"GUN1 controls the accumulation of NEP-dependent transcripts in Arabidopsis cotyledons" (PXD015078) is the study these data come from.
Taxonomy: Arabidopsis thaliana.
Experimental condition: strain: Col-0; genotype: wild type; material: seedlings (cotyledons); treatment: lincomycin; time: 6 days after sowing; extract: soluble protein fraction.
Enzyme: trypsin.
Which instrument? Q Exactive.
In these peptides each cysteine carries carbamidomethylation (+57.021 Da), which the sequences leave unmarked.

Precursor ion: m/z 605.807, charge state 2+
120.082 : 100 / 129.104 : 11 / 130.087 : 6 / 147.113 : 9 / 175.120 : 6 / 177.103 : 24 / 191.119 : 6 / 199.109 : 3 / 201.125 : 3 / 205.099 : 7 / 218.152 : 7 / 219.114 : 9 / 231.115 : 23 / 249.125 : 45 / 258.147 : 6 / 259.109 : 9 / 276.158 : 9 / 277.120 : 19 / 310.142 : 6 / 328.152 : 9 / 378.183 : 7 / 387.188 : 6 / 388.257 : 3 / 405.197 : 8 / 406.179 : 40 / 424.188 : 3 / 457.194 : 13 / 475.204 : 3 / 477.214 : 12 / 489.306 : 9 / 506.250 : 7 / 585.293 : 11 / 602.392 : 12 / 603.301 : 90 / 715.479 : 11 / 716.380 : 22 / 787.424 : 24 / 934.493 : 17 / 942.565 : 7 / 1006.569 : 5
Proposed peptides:
  EFFALPTEEK	confident, 99%
Elemental formula: C57H83N11O18
Intensity explained: 80%
Precursor neutral mass: 1209.599 Da
Residues the ladder does not order: E1-F2
Explained peaks: immonium F 120.082, y1-H2O 129.104, y1-NH3 130.087, y1 147.113, internal FA-CO 191.119, internal PT 199.109, internal FA 219.114, a2 249.125, y2-H2O 258.147, b2-H2O 259.109, y2 276.158, b2 277.120, internal PTE-H2O 310.142, internal PTE 328.152, y3-H2O 387.188, y3 405.197, b3-H2O 406.179, b3 424.188, internal PTEE 457.194, b4-H2O 477.214, y4 506.250, y5-H2O 585.293, y5 603.301, y6 716.380, y7 787.424, y8 934.493